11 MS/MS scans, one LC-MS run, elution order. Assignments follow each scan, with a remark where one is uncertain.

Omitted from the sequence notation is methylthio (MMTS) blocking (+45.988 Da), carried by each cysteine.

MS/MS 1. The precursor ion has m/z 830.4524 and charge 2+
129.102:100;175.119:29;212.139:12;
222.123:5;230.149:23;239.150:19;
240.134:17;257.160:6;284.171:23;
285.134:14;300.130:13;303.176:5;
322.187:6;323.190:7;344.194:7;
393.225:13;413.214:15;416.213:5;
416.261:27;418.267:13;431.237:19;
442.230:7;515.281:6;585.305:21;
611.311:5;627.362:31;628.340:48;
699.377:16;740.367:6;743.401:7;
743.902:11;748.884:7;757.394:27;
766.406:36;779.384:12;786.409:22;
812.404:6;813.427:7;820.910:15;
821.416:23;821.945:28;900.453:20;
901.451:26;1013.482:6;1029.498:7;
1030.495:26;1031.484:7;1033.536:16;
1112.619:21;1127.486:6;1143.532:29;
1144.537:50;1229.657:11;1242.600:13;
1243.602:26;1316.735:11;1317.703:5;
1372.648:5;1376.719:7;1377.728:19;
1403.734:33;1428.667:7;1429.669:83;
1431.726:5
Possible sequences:
#1 KQSGFGGQTK(me)PVFHK (prob. 85%)
#2 other (prob. 15%)
Annotated peaks: y1-H2O = 129.102, b2-H2O = 239.150, b2-NH3 = 240.134, b2 = 257.160, y2 = 284.171, b3 = 344.194, y3 = 431.237, y5 = 627.362, b14-NH3 2+ = 748.884, b14 2+ = 757.394, y14 2+ = 766.406, parent-NH3 2+ = 821.945, b10 = 1033.536, y10 = 1112.619, b12 = 1229.657, b13 = 1376.719, y13 = 1403.734

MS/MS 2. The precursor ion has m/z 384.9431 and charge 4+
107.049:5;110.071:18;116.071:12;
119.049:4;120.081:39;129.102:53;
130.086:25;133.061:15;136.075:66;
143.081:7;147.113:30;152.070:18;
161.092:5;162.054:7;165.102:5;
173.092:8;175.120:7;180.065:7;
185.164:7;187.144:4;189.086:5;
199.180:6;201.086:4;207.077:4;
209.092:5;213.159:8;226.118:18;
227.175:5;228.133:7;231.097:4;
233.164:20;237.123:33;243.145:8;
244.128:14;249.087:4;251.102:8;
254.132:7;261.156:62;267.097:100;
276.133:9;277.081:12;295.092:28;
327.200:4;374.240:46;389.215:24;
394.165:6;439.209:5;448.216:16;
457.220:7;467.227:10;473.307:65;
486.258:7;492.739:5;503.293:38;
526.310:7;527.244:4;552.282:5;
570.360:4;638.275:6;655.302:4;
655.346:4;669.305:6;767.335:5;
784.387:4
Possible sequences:
#1 IFQYAEEEHNKK at M+1 (prob. 98%)
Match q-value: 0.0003
Annotated peaks: imm(H) = 110.071, imm(F) = 120.081, y1-H2O = 129.102, y1-NH3 = 130.086, imm(Y) = 136.075, y1 = 147.113, a2 = 233.164, b2-H2O = 243.145, b2 = 261.156, b3 = 389.215, y7-H2O 2+ = 448.216, y7 2+ = 457.220, y8 2+ = 492.739, y4 = 526.310, b4 = 552.282, y5 = 655.346, y6 = 784.387

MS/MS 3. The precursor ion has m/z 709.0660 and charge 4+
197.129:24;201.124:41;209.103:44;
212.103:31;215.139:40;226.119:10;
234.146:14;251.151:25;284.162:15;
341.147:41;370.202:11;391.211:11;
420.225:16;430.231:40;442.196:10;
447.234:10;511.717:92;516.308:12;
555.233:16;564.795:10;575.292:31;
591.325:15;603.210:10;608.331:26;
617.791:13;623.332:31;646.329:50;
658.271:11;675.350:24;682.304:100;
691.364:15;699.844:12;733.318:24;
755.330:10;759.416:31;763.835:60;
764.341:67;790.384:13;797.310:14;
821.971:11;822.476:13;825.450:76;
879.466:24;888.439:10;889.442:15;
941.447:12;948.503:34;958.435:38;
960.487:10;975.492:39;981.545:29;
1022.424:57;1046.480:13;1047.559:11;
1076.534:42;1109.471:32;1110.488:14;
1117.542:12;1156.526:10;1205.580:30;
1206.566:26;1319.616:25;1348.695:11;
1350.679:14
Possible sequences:
#1 AHSNPFSDHQLEYPVSPQDM(ox)DWSK at M+2 (prob. 90%)
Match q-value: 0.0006
Annotated peaks: b2 = 209.103, y2 = 234.146, internal-PVS = 284.162, internal-PQD = 341.147, y3 = 420.225, y8 2+ = 511.717, y9 2+ = 555.233, internal-PQDM(ox)D = 603.210, b11 2+ = 617.791, b12 2+ = 682.304, y6-CH4SO = 733.318, b13-NH3 2+ = 755.330, b13 2+ = 763.835, b13 2+ iso1 = 764.341, y6 = 797.310, y8 = 1022.424, y9 = 1109.471

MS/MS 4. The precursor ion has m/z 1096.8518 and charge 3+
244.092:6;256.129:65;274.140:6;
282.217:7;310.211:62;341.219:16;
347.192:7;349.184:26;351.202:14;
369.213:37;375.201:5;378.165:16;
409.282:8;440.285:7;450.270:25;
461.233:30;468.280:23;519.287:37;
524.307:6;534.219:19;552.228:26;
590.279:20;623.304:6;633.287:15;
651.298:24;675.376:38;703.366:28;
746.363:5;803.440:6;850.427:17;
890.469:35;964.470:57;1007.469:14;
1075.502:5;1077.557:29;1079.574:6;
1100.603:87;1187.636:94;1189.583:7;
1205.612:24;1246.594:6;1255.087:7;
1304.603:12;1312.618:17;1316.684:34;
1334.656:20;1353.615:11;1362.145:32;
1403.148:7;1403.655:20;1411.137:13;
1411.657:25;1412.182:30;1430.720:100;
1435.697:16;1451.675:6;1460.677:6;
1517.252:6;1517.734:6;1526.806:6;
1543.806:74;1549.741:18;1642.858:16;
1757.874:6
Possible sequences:
#1 SAPIVVDDNTRYS(ph)QLNTEQINFLENEAK (prob. 85%)
#2 SAPIVVDDNT(ph)RYSQLNTEQINFLENEAK (prob. 10%)
Same sequence; the site is what is uncertain.
Annotated peaks (first sequence): b3 = 256.129, internal-PIV = 310.211, a4 = 341.219, y3 = 347.192, b4-H2O = 351.202, b4 = 369.213, internal-INF = 375.201, internal-PIVV = 409.282, a5 = 440.285, b5-H2O = 450.270, y4 = 461.233, b5 = 468.280, internal-PIVVD = 524.307, y5 = 590.279, y6 = 703.366, y7 = 850.427, y8 = 964.470, y9 = 1077.557, y10 = 1205.612, y21-H3PO4 2+ = 1255.087, y22-H3PO4 2+ = 1312.618, y11 = 1334.656, y23-H3PO4 2+ = 1362.145, y23 2+ = 1411.137, y12 = 1435.697, y24-H2O 2+ = 1451.675, y24 2+ = 1460.677, y13 = 1549.741

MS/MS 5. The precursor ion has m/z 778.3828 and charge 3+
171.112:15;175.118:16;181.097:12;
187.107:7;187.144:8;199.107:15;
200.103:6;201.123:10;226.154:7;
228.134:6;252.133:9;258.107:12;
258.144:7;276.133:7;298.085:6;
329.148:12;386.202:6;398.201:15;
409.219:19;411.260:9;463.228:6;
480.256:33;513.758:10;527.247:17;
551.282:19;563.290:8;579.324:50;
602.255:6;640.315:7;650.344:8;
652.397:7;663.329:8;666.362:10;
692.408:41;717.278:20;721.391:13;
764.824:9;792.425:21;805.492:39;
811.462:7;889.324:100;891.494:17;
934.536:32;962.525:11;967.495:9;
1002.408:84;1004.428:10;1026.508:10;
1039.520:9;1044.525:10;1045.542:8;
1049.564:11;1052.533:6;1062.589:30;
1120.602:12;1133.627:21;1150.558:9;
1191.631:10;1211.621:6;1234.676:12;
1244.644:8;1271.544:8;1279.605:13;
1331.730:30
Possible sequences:
#1 SRDEGGN(deam)GDIPTAQELLVAYAR (prob. 98%)
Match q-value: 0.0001
Annotated peaks: internal-VA = 171.112, y1 = 175.118, internal-PT-H2O = 181.097, internal-PT = 199.107, internal-AQ = 200.103, internal-QE = 258.107, internal-PTAQ = 398.201, y3 = 409.219, y4-NH3 = 463.228, y4 = 480.256, internal-PTAQE = 527.247, y5 = 579.324, b6 = 602.255, y12 2+ = 666.362, y6 = 692.408, b7 = 717.278, b15 2+ = 764.824, y7 = 805.492, b9 = 889.324, y8 = 934.536, b10 = 1002.408, y9 = 1062.589, y10 = 1133.627, y11 = 1234.676, b13 = 1271.544, y12 = 1331.730

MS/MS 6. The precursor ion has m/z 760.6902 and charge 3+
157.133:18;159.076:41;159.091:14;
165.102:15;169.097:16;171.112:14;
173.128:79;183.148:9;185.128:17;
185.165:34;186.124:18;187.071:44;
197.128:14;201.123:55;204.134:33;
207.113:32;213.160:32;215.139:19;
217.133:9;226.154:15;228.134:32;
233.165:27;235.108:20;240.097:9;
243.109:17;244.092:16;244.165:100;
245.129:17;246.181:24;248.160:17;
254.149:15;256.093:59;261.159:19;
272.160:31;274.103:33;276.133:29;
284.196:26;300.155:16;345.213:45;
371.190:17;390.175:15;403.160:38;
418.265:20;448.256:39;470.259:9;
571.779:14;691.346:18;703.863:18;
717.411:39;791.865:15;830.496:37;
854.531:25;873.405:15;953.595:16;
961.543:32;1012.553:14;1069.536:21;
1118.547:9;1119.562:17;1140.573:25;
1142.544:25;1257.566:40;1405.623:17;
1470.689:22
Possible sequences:
#1 DASFLFQNVN(deam)GNCHNLITPK at M+1 (prob. 75%)
#2 other (prob. 25%)
Annotated peaks: a2 = 159.076, b2 = 187.071, y2-H2O = 226.154, y2 = 244.165, b3-H2O = 256.093, b3 = 274.103, y3 = 345.213, internal-FQN = 390.175, b4-H2O = 403.160, y10 2+ = 571.779, y15 2+ = 873.405, y10 = 1142.544, y11 = 1257.566, y13 = 1470.689

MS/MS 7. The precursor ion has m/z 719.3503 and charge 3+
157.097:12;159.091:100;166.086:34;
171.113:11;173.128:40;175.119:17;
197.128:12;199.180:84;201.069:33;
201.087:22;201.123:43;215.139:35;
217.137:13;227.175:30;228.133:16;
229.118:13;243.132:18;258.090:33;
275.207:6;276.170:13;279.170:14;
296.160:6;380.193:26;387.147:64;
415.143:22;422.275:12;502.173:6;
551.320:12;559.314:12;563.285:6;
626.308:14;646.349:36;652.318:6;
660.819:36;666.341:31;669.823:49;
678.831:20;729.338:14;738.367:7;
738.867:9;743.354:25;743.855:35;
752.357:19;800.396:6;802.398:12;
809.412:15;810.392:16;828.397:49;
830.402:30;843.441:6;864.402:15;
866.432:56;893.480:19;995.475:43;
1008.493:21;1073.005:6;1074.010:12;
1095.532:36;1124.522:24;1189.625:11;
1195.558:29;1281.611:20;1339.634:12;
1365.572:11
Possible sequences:
#1 ELHPDHVPTVGSSFVGMSLF (prob. 99%)
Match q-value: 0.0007; Termini: one end was not made by the enzyme
Annotated peaks: y1 = 166.086, a2 = 215.139, b2 = 243.132, y2 = 279.170, b3 = 380.193, b10 2+ = 563.285, b12-H2O 2+ = 626.308, b13-H2O 2+ = 669.823, b13 2+ = 678.831, b6 = 729.338, b14-H2O 2+ = 743.354, b14-H2O 2+ iso1 = 743.855, b14 2+ = 752.357, y7 = 800.396, b7-H2O = 810.392, b7 = 828.397, b16 2+ = 830.402, b9-H2O = 1008.493

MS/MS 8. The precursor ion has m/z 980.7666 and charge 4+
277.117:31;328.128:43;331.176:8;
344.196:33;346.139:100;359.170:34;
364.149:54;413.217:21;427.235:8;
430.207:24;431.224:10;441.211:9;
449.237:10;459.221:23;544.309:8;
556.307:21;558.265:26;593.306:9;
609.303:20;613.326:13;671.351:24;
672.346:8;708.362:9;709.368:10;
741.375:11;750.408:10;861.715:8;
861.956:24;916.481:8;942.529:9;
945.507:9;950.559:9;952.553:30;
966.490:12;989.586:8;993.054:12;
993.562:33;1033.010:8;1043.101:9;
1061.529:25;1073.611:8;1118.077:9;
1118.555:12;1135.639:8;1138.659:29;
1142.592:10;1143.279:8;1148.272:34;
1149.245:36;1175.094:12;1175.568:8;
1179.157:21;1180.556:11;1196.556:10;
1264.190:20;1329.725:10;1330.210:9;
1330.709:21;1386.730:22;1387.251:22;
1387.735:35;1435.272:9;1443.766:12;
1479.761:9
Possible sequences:
#1 EFSIPNFAQLNSSQSNAVSHVLQ(deam)RPLSLIQGPPGTGK (prob. 40%)
#2 EFSIPNFAQLNSSQSN(deam)AVSHVLQRPLSLIQGPPGTGK (prob. 25%)
#3 EFSIPNFAQLNSSQSNAVSHVLQRPLSLIQ(deam)GPPGTGK (prob. 15%)
#4 other (prob. 20%)
Same sequence; the site is what is uncertain.
Annotated peaks (first sequence): b2 = 277.117, y4-H2O = 344.196, b3-H2O = 346.139, internal-PNF = 359.170, b3 = 364.149, internal-PNFA = 430.207, b4-H2O = 459.221, y6 = 556.307, internal-PNFAQ = 558.265, y7 = 613.326, internal-PNFAQL = 671.351, y8 = 741.375, y19 2+ = 993.562, y20 2+ = 1043.101, y22 2+ = 1135.639, y23 2+ = 1179.157, y26 2+ = 1330.210, y26 2+ iso1 = 1330.709, y27 2+ = 1387.251, y28-NH3 2+ = 1435.272, y28 2+ = 1443.766

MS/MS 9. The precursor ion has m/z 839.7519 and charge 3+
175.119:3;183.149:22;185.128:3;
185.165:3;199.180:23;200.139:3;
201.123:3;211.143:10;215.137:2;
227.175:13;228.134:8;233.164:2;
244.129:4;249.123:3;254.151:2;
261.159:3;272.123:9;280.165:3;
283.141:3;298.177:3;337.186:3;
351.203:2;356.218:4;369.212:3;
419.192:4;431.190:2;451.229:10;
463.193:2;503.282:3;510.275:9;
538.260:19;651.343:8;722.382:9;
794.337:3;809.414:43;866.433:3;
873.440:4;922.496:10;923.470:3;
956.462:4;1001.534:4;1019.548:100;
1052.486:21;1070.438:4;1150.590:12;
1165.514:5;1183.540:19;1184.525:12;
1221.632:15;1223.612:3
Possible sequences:
#1 LIEFGFTDEMIAMPISALSGGW(kyn)K (prob. 90%)
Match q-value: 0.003
Annotated peaks: internal-PI-CO = 183.149, internal-IA = 185.128, a2 = 199.180, internal-IS = 201.123, internal-PI = 211.143, b2 = 227.175, internal-FT = 249.123, internal-PIS-H2O = 280.165, internal-PIS = 298.177, y2 = 337.186, b3 = 356.218, internal-PISA = 369.212, y4 = 451.229, b4 = 503.282, y10 2+ = 510.275, y5 = 538.260, y6 = 651.343, y7 = 722.382, y8 = 809.414, y9 = 922.496, y10-H2O = 1001.534, y10 = 1019.548, b9 = 1052.486, y11 = 1150.590, b10-H2O = 1165.514, b10 = 1183.540, y12 = 1221.632

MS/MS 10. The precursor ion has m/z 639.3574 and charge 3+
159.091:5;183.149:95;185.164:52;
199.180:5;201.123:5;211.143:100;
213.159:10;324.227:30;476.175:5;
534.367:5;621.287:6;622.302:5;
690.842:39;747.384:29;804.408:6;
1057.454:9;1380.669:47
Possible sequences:
#1 VLPILPLIDDLASWNSK, carrying a sodium ion in place of a proton (+21.982 Da) at an undetermined site (prob. 40%)
#2 other (prob. 60%)
Annotated peaks: imm(W) = 159.091, internal-LP-CO = 183.149, a2 = 185.164, internal-LP = 211.143, b2 = 213.159, internal-LPI = 324.227, internal-PILPL = 534.367, y12 2+ = 690.842, y13 2+ = 747.384, y9 = 1057.454, y12 = 1380.669

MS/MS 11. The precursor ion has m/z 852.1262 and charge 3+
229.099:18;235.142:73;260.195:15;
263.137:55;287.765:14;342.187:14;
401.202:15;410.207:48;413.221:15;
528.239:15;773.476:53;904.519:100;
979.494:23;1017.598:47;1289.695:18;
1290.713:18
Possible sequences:
#1 YVFLLDPMLATGGSAIMATEVLIK at M+1 (prob. 90%)
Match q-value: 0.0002
Annotated peaks: internal-PM = 229.099, a2 = 235.142, y2 = 260.195, b2 = 263.137, internal-PML = 342.187, internal-ATEV = 401.202, b3 = 410.207, internal-PMLA = 413.221, y7 = 773.476, y8 = 904.519, b8 = 979.494, y9 = 1017.598, y13 = 1289.695

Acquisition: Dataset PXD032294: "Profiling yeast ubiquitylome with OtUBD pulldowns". The biological source of the sample is Saccharomyces cerevisiae. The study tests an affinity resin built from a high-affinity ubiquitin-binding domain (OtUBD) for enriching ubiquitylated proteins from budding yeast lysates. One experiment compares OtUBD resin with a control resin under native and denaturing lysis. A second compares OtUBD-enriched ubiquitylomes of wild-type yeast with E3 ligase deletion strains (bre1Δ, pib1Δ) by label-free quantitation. Conditions of this sample: material: whole cell lysate, affinity pulldown eluate; medium: YPD; time: mid-exponential phase. For digestion, trypsin was used. Data acquired on Q Exactive.